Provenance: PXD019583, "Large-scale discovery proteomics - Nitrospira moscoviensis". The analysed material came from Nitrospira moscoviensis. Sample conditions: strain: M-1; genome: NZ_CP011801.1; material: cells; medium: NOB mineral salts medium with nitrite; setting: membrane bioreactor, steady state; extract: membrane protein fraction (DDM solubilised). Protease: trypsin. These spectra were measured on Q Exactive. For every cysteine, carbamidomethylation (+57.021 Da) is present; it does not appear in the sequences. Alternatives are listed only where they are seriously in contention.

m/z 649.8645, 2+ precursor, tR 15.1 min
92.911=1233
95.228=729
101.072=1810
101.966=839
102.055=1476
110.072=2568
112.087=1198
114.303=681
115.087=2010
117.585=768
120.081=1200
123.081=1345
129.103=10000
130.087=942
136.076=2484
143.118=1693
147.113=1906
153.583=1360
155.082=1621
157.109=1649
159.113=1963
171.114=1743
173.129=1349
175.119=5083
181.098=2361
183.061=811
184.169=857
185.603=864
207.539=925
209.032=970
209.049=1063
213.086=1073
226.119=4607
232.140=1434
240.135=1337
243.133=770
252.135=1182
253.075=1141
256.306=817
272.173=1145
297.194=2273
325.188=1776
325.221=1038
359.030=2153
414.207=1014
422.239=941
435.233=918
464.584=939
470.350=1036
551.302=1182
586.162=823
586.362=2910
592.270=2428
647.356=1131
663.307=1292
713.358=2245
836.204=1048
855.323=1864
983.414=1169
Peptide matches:
* RQELADVQIAR, fairly confident, 90%
Modifications: none; Formula: C54H95N19O18; Precursor mass error: +3.2 ppm; Intensity explained: 18%; Cleavages seen: 3 of 10; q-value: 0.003; Taxon: Nitrospira moscoviensis; Measured neutral mass: 1297.714 Da
Ions assigned:
175.119	y1
586.362	y5
713.358	b6
101.072	Imm-Q
157.109	y1-H2O
102.055	Imm-E
112.087	Imm-R-NH3
414.207	b3